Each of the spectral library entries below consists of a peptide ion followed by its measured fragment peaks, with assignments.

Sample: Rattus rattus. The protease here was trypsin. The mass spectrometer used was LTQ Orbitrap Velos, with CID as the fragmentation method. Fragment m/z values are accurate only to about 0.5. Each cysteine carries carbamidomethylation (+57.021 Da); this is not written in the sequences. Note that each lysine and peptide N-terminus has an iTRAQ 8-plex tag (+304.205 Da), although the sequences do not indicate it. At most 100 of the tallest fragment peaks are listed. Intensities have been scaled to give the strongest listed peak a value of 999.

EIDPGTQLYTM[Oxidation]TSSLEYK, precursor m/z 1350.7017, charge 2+
* 407.2,17
* 434.2,101 = b1
* 451.4,32 = y1
* 523.5,20
* 529.4,21 = b2-H2O
* 547.3,90 = b2
* 548.3,29 = b2 iso1
* 614.4,83 = y2
* 615.5,26 = y2 iso1
* 644.3,33 = b3-H2O
* 655.4,20
* 662.3,999 = b3
* 663.4,247 = b3 iso1
* 722.5,26
* 725.5,40
* 743.6,87 = y3
* 744.5,31 = y3 iso1
* 765.5,20
* 782.5,238
* 798.5,26 = b5-H2O
* 816.6,30 = b5
* 879.5,41
* 886.4,17
* 897.6,89
* 943.6,39 = y5
* 944.6,21 = y5 iso1
* 974.4,23
* 1013.6,18 = y6-NH3
* 1030.7,34
* 1045.6,31 = b7
* 1046.6,19 = b7 iso1
* 1070.7,24
* 1114.8,18
* 1125.5,34
* 1131.7,33 = y7
* 1132.6,38
* 1140.5,22 = b8-H2O
* 1158.7,83 = b8
* 1159.7,71 = b8 iso1
* 1215.8,26
* 1220.9,20
* 1226.6,32
* 1235.4,21
* 1243.7,28
* 1246.2,25
* 1267.7,23
* 1271.3,21
* 1278.7,26 = y8
* 1279.7,26 = y8 iso1
* 1288.7,22
* 1294.8,18
* 1297.7,33
* 1298.4,20
* 1301.6,33
* 1306.6,67
* 1309.8,57
* 1310.8,49
* 1314.9,30
* 1315.7,76
* 1316.8,75
* 1319.0,441
* 1319.8,171
* 1320.8,64
* 1321.7,107 = b9
* 1322.7,24 = b9 iso1
* 1378.8,21
* 1379.8,41 = y9
* 1380.7,32 = y9 iso1
* 1425.6,35
* 1478.9,29
* 1506.8,28
* 1542.7,31 = y10
* 1543.8,55
* 1569.9,41
* 1570.9,23
* 1588.8,27
* 1591.8,49
* 1655.9,27 = y11
* 1671.0,45 = b12
* 1671.9,27 = b12 iso1
* 1675.9,40
* 1693.9,24
* 1703.9,22
* 1718.9,23
* 1722.2,19
* 1734.9,18
* 1739.7,46
* 1776.1,19
* 1784.0,17
* 1804.0,35
* 1821.2,37
* 1822.8,18
* 1870.0,25
* 1941.0,21 = b15-NH3
* 1957.1,18
* 1957.9,36 = b15
* 1958.8,17 = b15 iso1
* 1974.8,212
* 1975.7,260
* 1976.7,53
Probability correct: 99%

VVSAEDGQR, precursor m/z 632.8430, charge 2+
* 186.1,30
* 201.2,58
* 219.3,36
* 245.1,74
* 288.3,32
* 301.2,47
* 304.3,55
* 305.2,75
* 322.3,91
* 325.2,41
* 326.3,43
* 329.2,29
* 331.4,33
* 360.3,578 = y3
* 361.2,89 = y3 iso1
* 373.2,31
* 375.5,58
* 376.4,125 = a1
* 403.5,39
* 404.3,593 = b1
* 405.3,82 = b1 iso1
* 420.3,42
* 430.3,92
* 431.3,26
* 458.3,28 = y4-NH3
* 475.2,214 = y4
* 476.3,50 = y4 iso1
* 502.5,35
* 503.3,238 = b2
* 504.3,42 = b2 iso1
* 516.3,28
* 521.3,74
* 523.6,28
* 528.3,28
* 529.3,29
* 542.4,26
* 557.5,31
* 560.4,51
* 562.4,30 = a3
* 566.2,30
* 569.3,57
* 570.4,36
* 571.4,32
* 572.3,91 = b3-H2O
* 573.3,28 = b3-H2O iso1
* 574.4,28
* 587.3,26 = y5-NH3
* 588.4,43
* 589.4,37
* 590.4,75 = b3
* 591.5,35 = b3 iso1
* 593.6,30
* 596.6,40
* 597.4,30
* 599.5,66
* 600.5,259
* 601.4,144
* 602.2,35
* 602.9,36
* 604.4,60 = y5
* 605.3,36
* 643.4,38 = b4-H2O
* 661.4,29 = b4
* 675.4,107 = y6
* 743.4,54
* 744.5,46
* 745.5,37
* 762.4,434 = y7
* 763.5,122 = y7 iso1
* 790.5,141 = b5
* 791.7,38 = b5 iso1
* 816.5,42
* 843.5,42 = y8-H2O
* 861.5,999 = y8
* 862.5,361 = y8 iso1
* 880.5,33
* 904.6,50
* 905.6,448 = b6
* 906.6,133 = b6 iso1
* 942.6,30
* 943.5,33
* 944.5,59 = b7-H2O
* 959.5,58
* 960.5,710
* 961.5,363
* 962.6,46
* 1044.6,56
* 1045.5,51
* 1046.5,136
* 1047.6,45
* 1090.7,42 = b8
* 1116.7,34
* 1117.6,27
* 1118.6,60
* 1119.7,60
* 1120.6,82
* 1121.7,58
* 1122.7,61
* 1124.7,36
* 1125.7,26
Probability correct: 99%

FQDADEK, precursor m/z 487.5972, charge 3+
* 141.2,13
* 143.2,18
* 145.2,26
* 147.2,13
* 185.2,13
* 187.1,21
* 201.2,52
* 203.2,13
* 217.2,16
* 219.2,64
* 221.2,24
* 223.2,18
* 226.3,43
* 227.1,14
* 235.3,14
* 244.2,30
* 245.1,114
* 258.2,29
* 276.3,19
* 281.9,42
* 290.8,129 = y2^2+ or b2^2+
* 298.2,15
* 302.2,53
* 304.4,10
* 305.3,123
* 315.2,20
* 316.2,15
* 330.3,30
* 339.4,49
* 344.3,19
* 348.4,269 = y3^2+ or b3^2+
* 374.9,48
* 383.9,270 = y4^2+ or b4^2+
* 388.4,15
* 391.3,27
* 392.4,11
* 412.2,32
* 413.2,21
* 414.3,21
* 418.4,24
* 430.2,62
* 431.2,44
* 432.5,68
* 441.4,219 = y5^2+ or b5^2+
* 442.4,14
* 444.5,11
* 448.7,10
* 450.3,53
* 451.4,999 = y1
* 452.3,462
* 453.3,62
* 457.7,12
* 458.4,11
* 462.3,14
* 496.2,23
* 496.9,44
* 505.6,168 = y6^2+ or b6^2+
* 506.3,56
* 531.3,22
* 541.2,25
* 542.3,13
* 559.2,67
* 560.4,35
* 561.3,18
* 562.4,60
* 569.9,66
* 577.2,85
* 578.7,143
* 579.4,102
* 580.4,508 = y2 or b2
* 581.4,96
* 604.1,11
* 612.0,16
* 613.0,35
* 620.0,25
* 621.1,33
* 622.0,86
* 659.4,20
* 661.4,12
* 663.4,19
* 677.4,95 = b3-H2O or y3-H2O
* 678.4,34
* 688.3,14
* 694.4,31
* 695.4,696 = y3 or b3
* 696.4,148
* 706.3,51
* 707.3,17
* 748.5,15
* 765.5,12
* 766.5,253 = y4 or b4
* 767.5,69
* 863.5,33
* 864.5,18
* 880.6,10
* 881.5,142 = y5 or b5
* 882.5,58
* 1009.5,13
* 1010.5,21 = b6
* 1027.6,18
Probability correct: 98%

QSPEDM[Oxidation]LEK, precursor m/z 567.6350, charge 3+
* 201.2,97
* 202.2,29
* 203.2,56
* 205.3,30
* 219.2,88
* 220.2,24
* 221.2,27
* 223.3,26
* 263.2,22
* 281.8,20
* 290.7,19
* 305.4,53
* 347.4,48
* 397.0,19
* 405.1,22
* 419.5,21
* 420.6,118 = y4^2+
* 421.5,20
* 422.4,32
* 429.1,25
* 431.4,70
* 432.4,42
* 433.4,585 = b1
* 434.4,68
* 450.5,50
* 451.4,999 = y1
* 452.4,448
* 453.4,28
* 478.5,71
* 487.1,40
* 489.2,76
* 495.8,95 = b6-H2O^2+
* 501.4,18
* 502.3,44 = b2-H2O
* 504.9,440 = b6^2+
* 506.2,24
* 507.1,20
* 519.4,26
* 520.3,347 = b2
* 521.3,37 = b2 iso1
* 525.6,26
* 526.6,18
* 529.5,55
* 530.6,17
* 531.6,20
* 532.4,29
* 533.4,35
* 534.5,36
* 535.7,24
* 536.4,27
* 538.5,61
* 539.4,58
* 540.4,64
* 576.3,107
* 577.3,25
* 579.5,43
* 580.4,779 = y2
* 581.4,131 = y2 iso1
* 582.5,44
* 591.5,240 = y7^2+
* 593.9,36
* 598.6,17
* 602.5,28
* 604.4,24
* 612.2,22
* 617.0,100 = b8-H2O^2+
* 626.0,322 = b8^2+
* 634.8,212 = y8^2+
* 635.4,133
* 649.6,17
* 661.4,21
* 671.4,42
* 672.4,24
* 689.5,87
* 690.4,39
* 693.5,191 = y3
* 694.5,42 = y3 iso1
* 699.1,177
* 704.3,28
* 725.0,21
* 731.4,58
* 732.5,53
* 733.6,34
* 740.1,42
* 741.1,69
* 741.9,64
* 742.5,54
* 746.5,111 = b4
* 747.5,33 = b4 iso1
* 790.5,22
* 800.4,22
* 817.3,26
* 818.4,92
* 819.4,23
* 843.5,19
* 861.5,91 = b5
* 862.6,29 = b5 iso1
* 1008.5,276 = b6
* 1009.5,76 = b6 iso1
* 1121.6,47 = b7
Probability correct: 99%